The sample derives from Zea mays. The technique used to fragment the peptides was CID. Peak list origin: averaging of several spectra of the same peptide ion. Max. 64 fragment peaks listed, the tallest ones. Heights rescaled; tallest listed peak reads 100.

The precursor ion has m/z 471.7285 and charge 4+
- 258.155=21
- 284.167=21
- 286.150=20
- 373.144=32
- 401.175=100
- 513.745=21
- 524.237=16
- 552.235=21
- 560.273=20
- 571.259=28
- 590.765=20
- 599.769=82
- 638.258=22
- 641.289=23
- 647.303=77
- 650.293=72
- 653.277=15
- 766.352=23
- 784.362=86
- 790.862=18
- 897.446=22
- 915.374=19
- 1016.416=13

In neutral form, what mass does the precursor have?
Take the m/z, subtract 1.00728, multiply what remains by 4, and you get 1882.885 Da.

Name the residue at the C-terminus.
K = lysine.

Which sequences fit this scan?
VWDALTGDELHSFEHK
Certainty: 0.99

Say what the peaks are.
284.167 [y2+]; 560.273 [y4+]; 647.303 [y5+]; 784.362 [y6+]; 897.446 [y7+]; 513.745 [y8++]; 571.259 [y9++]; 599.769 [y10++]; 650.293 [y11++]; 286.150 [b2+]; 401.175 [b3+]; 766.352 [y6-H2O+]; 590.765 [y10-H2O++]; 641.289 [y11-H2O++]; 790.862 [y14-H2O++]; 258.155 [a2+]; 373.144 [int(WDA)]

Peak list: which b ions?
b2 and b3.

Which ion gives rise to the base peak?
m/z: 401.175 | Ion: b3+ | Description: the first 3 residues (VWD), charge 1+

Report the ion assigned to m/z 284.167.
You are looking at y2+ at m/z 284.167, which corresponds to the last 2 residues (HK), charge 1+.